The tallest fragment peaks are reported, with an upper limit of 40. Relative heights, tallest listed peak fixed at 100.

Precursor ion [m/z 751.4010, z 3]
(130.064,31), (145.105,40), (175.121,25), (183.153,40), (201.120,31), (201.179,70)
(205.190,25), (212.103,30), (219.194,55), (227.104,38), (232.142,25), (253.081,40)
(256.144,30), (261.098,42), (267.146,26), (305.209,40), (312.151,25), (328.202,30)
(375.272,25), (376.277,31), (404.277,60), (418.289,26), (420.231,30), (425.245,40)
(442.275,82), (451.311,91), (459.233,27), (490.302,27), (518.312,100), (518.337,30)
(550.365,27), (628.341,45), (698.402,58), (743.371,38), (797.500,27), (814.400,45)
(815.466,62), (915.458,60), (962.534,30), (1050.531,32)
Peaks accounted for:
175.12: y1 +R
232.14: y2 +G
442.28: y4 +PL
628.34: y6 +GE
743.37: y7 +D
814.40: y8 +A
915.46: y9 +T
404.28: b1 +[iTRAQ8plex]-V
328.20: y3-17
425.25: y4-17
698.40: b4-18
Candidate sequences:
1. [iTRAQ8plex]-VNPTVFFDITADGEPLGR: high
Modifications: an iTRAQ 8-plex tag on the N-terminus; Calculated mass: 2251.1792 Da; Matched intensity: 31%; Bonds covered: 8 of 17; Neutral mass: 2251.181 Da; Order not shown by the fragments: N2-I9, G13-E14, P15-L16

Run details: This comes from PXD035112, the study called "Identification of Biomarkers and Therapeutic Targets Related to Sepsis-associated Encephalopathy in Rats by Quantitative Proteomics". The biological source of the sample is Rattus norvegicus. The study looks for brain proteins altered in sepsis-associated encephalopathy in a rat model. Rats got cecal ligation and puncture (CLP) or sham surgery, whole brains were taken 24 h later, and pooled brain lysates from both groups were compared by isobaric-labelled quantitative proteomics. Conditions of this sample: strain: Sprague-Dawley; material: whole brain tissue; time: 24 h after surgery; mixed groups: cecal ligation and puncture sepsis and sham surgery. Proteins were cut into peptides with trypsin. These spectra were measured on TripleTOF 5600.